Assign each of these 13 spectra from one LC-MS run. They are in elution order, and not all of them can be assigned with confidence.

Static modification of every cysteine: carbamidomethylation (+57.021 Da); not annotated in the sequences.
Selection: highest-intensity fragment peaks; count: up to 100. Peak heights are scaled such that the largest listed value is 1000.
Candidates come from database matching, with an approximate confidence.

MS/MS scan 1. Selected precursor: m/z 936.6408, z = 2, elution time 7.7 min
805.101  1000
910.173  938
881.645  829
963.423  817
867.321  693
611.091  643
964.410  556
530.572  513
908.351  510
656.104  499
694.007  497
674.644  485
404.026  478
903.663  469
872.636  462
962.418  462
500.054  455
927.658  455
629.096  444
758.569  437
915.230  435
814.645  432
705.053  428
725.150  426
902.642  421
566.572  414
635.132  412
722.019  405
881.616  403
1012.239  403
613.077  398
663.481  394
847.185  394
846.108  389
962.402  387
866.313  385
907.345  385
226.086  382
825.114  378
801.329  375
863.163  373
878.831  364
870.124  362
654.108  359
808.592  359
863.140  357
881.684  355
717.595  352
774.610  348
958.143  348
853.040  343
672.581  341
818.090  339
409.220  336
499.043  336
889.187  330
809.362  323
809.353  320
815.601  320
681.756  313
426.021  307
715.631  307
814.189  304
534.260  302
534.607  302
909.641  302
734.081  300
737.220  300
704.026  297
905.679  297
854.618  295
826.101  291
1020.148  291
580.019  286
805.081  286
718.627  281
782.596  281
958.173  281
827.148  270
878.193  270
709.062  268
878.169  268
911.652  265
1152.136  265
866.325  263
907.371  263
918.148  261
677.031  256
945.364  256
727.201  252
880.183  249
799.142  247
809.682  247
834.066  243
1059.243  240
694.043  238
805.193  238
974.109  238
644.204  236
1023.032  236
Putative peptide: no peptide assigned

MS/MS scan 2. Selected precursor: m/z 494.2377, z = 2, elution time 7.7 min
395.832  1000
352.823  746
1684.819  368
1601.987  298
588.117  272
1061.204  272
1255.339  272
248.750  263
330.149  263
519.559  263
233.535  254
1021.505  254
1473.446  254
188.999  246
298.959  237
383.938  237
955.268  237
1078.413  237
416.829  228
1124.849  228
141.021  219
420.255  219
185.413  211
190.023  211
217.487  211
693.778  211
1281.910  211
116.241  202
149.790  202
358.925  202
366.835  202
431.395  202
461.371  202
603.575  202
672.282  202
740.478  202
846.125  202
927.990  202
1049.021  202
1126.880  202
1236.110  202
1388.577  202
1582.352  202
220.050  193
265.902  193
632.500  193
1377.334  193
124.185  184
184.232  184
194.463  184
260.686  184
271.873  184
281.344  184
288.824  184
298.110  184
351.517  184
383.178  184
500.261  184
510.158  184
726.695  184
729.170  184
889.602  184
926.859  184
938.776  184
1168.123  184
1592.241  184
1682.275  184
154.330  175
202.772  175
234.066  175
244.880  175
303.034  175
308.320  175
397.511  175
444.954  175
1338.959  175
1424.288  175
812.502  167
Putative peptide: VEQMSTHR
Posterior probability: 35%
Not ruled out: none of these, probability 65%
Ion assignments: 500.261: y4

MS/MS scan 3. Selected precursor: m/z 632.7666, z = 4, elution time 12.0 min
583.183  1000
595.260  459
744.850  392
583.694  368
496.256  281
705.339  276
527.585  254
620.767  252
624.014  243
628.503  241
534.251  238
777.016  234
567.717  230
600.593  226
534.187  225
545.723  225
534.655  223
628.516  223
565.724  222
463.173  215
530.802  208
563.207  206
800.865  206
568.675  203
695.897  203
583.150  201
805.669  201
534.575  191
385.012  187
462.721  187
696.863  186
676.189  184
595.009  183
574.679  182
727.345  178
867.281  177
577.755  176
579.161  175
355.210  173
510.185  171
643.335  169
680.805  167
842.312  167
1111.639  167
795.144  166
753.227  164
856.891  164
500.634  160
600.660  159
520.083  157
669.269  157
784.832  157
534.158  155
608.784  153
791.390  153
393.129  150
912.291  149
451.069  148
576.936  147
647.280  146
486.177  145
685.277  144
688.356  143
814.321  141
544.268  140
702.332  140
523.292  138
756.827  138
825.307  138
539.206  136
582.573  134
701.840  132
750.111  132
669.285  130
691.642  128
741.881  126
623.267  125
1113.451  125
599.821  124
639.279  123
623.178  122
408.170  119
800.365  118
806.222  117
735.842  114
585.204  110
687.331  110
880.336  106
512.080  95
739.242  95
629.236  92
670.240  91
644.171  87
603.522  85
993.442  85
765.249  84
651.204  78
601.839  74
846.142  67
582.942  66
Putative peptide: no reliable match

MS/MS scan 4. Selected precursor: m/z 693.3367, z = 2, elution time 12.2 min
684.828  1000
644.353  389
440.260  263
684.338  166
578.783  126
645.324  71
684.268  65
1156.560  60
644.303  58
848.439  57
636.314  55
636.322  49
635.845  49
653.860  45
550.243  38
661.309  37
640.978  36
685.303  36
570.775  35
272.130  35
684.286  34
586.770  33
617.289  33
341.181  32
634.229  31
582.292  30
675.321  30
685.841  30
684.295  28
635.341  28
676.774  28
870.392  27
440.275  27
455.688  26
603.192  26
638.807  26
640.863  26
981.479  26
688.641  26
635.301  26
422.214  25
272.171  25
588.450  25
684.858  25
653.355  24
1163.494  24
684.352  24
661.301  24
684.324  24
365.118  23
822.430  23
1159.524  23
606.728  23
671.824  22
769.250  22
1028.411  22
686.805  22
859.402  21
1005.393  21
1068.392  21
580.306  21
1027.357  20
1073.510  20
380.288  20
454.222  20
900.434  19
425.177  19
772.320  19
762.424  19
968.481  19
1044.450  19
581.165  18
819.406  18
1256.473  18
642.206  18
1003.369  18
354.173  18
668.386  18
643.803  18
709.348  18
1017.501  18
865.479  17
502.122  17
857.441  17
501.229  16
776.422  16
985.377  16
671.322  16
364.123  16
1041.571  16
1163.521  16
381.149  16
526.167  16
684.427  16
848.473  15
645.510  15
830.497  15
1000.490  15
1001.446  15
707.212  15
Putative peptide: no peptide assigned

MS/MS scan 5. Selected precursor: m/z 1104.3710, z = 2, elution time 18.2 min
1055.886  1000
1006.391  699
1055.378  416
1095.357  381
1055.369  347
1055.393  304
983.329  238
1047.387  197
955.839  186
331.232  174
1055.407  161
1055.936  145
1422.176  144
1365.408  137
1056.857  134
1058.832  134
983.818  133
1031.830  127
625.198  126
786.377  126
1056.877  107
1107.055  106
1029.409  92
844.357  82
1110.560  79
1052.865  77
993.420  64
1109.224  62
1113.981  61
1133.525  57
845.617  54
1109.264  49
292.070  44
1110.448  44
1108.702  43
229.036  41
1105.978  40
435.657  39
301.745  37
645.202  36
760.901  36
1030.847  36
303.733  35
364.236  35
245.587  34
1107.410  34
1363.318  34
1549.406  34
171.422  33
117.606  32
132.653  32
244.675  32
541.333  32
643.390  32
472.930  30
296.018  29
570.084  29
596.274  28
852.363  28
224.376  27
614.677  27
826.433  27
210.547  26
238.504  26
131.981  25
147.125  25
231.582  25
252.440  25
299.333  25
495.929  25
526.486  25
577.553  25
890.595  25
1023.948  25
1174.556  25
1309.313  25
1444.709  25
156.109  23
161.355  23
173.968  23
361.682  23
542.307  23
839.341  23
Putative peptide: unassigned

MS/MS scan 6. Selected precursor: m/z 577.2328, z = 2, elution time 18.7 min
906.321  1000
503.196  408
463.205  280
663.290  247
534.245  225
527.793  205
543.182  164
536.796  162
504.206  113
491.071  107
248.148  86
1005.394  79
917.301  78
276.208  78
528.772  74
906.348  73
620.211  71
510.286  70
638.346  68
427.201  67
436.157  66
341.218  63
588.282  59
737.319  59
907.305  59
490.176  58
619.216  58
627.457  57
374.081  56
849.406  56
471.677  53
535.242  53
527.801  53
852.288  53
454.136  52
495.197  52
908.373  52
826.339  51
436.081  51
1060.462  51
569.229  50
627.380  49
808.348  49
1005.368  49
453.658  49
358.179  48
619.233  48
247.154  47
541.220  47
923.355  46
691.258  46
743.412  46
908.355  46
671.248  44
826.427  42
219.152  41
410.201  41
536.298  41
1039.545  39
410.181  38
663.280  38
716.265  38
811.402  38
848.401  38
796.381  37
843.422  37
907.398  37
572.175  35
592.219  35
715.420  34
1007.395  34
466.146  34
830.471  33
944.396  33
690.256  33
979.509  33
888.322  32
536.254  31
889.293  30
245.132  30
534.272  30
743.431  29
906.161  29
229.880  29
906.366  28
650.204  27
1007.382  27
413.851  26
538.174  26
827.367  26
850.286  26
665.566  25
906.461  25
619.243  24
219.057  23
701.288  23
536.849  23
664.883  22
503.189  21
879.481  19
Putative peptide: unknown

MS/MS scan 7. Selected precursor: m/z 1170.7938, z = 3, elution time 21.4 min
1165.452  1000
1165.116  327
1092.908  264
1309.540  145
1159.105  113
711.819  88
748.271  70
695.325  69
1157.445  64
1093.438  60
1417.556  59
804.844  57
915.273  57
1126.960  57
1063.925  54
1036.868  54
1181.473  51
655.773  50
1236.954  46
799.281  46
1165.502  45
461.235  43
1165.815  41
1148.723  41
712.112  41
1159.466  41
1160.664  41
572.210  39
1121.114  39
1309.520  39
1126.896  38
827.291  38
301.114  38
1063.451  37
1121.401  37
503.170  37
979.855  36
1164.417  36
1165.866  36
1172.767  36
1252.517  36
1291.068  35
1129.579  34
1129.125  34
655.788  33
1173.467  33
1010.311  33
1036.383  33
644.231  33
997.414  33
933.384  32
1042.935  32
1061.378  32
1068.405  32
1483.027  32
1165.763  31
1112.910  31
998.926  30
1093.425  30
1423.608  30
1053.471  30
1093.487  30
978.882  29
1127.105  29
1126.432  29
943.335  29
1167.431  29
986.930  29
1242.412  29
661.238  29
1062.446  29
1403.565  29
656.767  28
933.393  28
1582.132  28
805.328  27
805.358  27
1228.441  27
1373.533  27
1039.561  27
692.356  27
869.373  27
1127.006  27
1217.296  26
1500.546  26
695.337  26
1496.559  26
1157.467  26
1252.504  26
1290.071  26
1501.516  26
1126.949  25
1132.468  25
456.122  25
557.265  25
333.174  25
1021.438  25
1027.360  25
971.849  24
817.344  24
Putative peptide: unidentified

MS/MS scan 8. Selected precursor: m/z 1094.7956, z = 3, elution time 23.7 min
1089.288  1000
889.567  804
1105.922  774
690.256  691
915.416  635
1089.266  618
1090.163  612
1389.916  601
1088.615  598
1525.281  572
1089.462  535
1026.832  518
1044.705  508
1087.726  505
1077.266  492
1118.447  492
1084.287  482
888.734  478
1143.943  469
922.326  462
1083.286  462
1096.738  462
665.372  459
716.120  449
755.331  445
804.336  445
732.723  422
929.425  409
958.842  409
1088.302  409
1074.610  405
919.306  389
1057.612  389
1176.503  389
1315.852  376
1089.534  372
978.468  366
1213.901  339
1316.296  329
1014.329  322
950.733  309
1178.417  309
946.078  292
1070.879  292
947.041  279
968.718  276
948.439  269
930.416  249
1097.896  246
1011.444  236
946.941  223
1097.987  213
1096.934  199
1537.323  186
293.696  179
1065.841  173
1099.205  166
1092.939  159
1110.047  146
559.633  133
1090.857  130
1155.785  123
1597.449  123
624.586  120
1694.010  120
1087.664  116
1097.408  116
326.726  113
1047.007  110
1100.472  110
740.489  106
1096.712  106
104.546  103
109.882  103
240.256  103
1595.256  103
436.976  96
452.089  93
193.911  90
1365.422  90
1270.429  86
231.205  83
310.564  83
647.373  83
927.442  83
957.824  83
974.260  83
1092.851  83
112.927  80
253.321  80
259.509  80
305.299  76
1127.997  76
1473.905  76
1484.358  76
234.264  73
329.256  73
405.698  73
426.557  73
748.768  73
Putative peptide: unidentified

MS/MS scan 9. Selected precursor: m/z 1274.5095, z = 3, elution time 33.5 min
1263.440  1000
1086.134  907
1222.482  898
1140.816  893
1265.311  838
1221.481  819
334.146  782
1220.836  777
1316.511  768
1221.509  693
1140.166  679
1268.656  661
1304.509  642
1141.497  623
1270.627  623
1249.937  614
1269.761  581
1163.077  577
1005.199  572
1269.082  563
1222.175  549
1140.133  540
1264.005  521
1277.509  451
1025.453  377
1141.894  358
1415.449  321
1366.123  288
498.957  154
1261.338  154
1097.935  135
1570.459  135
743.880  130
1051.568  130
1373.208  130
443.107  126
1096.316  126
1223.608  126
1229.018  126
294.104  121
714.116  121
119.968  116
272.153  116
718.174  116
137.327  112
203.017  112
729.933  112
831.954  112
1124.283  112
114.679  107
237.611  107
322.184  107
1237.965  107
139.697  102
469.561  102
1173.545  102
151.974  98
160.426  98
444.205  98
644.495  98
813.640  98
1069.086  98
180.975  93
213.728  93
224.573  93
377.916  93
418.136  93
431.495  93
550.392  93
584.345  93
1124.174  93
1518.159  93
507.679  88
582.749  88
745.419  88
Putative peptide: unidentified

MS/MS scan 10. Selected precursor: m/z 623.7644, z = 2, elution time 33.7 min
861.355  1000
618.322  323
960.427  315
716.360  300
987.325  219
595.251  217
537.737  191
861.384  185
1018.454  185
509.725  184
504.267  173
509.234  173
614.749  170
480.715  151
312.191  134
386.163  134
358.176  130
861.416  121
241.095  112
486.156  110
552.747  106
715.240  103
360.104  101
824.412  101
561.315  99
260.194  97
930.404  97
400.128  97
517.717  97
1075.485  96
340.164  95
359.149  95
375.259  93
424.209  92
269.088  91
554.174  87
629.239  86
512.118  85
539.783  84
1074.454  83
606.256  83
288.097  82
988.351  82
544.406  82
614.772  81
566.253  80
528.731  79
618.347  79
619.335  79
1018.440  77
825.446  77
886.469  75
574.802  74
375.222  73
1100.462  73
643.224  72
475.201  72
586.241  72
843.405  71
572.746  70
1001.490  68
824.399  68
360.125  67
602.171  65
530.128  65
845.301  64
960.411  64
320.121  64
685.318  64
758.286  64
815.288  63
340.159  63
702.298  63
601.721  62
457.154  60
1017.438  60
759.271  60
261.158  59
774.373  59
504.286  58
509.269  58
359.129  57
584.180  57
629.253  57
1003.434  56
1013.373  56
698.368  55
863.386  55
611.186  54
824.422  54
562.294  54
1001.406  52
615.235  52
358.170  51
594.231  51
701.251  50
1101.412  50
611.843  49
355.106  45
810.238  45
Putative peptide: unidentified

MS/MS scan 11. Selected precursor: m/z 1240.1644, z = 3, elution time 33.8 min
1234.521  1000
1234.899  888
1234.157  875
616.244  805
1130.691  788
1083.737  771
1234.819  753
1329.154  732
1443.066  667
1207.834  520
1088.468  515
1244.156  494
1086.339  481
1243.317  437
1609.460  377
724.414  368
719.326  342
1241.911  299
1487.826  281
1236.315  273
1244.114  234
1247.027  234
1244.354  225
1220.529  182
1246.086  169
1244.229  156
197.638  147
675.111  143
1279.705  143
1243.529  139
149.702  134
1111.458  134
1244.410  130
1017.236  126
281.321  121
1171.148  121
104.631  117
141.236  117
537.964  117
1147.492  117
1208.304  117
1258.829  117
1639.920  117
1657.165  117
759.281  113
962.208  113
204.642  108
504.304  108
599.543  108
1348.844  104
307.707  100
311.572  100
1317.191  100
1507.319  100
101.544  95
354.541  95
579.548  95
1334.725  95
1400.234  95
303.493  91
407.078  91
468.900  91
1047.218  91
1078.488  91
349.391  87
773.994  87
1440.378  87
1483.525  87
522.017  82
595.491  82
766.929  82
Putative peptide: no confident match

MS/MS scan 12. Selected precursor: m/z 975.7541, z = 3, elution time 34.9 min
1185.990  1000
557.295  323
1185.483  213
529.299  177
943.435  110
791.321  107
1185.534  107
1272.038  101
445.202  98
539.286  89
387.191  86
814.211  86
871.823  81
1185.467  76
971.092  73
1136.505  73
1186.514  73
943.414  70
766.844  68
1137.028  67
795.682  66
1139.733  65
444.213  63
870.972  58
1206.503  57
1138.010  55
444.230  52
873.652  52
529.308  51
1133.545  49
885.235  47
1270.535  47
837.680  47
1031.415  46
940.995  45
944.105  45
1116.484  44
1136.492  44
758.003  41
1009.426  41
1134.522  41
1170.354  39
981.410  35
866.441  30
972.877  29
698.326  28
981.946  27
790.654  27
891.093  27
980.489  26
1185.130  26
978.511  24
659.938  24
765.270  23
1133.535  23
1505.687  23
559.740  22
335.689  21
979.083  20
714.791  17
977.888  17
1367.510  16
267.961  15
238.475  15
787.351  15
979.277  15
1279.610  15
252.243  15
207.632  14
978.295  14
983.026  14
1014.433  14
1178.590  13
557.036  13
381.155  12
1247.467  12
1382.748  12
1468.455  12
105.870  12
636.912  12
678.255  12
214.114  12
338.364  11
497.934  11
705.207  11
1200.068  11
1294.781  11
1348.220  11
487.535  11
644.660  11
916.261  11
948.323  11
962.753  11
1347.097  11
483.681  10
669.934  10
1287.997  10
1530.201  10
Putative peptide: unassigned

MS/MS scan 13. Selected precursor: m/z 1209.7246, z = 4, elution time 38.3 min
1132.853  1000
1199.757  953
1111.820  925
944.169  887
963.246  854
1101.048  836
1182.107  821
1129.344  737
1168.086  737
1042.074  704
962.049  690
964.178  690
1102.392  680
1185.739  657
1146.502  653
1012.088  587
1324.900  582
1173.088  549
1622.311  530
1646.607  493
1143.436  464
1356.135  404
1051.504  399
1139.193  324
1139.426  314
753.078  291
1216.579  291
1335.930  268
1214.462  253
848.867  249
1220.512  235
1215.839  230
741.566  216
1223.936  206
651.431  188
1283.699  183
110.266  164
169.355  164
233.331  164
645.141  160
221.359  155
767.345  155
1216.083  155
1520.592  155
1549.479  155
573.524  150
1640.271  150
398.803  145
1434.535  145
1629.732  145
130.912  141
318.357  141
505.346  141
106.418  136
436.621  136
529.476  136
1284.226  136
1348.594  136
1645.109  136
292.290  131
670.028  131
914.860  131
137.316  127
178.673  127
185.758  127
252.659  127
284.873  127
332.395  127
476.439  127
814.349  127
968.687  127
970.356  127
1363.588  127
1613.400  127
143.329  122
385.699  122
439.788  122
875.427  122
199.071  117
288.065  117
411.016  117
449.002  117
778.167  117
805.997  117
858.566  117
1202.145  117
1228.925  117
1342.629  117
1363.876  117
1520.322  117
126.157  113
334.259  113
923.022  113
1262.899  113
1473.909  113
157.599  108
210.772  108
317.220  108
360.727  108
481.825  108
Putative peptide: no reliable match

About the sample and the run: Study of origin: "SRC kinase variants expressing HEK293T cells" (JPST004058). Sample species: Homo sapiens. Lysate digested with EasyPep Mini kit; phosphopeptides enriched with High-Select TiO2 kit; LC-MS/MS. The enzyme used for digestion was trypsin.